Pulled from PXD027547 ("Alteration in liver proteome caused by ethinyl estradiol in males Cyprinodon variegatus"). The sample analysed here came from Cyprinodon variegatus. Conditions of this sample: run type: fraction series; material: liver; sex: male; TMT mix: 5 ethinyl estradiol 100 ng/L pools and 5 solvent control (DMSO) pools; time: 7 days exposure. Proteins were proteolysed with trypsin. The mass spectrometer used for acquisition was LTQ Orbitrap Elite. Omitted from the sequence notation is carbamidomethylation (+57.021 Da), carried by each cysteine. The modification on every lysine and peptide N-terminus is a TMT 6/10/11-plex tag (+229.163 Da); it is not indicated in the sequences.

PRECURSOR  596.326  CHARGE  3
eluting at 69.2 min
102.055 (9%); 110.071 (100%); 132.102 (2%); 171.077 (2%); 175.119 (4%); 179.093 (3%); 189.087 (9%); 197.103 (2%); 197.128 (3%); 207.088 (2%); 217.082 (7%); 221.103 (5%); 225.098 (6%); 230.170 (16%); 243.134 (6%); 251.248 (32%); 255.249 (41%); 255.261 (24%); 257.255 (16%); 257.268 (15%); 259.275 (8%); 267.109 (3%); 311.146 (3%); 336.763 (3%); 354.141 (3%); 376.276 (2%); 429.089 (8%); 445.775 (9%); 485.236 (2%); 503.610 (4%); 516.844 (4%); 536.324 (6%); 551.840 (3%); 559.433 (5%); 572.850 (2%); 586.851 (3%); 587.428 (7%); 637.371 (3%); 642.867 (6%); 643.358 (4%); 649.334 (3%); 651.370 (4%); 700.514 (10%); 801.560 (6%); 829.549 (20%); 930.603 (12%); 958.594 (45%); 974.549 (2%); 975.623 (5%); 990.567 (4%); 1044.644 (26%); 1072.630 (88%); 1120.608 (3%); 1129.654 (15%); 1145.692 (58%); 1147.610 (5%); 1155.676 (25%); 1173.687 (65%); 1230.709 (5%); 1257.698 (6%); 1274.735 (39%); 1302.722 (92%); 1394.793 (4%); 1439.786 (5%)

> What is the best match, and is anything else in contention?
KLEENTEHSEL, probability 99%

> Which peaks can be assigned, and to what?
132.102: y1, 485.236: y4, 587.428: b1, 700.514: b2, 829.549: b3, 958.594: b4, 1072.630: b5, 1173.687: b6, 1302.722: b7, 1439.786: b8, 243.134: y2-H2O, 1155.676: b6-H2O, 642.867: b7-H2O^2, 643.358: b7-NH3^2, 559.433: a1, 801.560: a3, 930.603: a4, 1044.644: a5, 1145.692: a6, 1274.735: a7, 189.087: int. SE-CO, 197.103: int. HS-CO, 207.088: int. HS-H2O, 217.082: int. SE, 225.098: int. HS, 267.109: int. EH, 354.141: int. EHS, 102.055: Imm-E, 110.071: Imm-H, 230.170: whole tag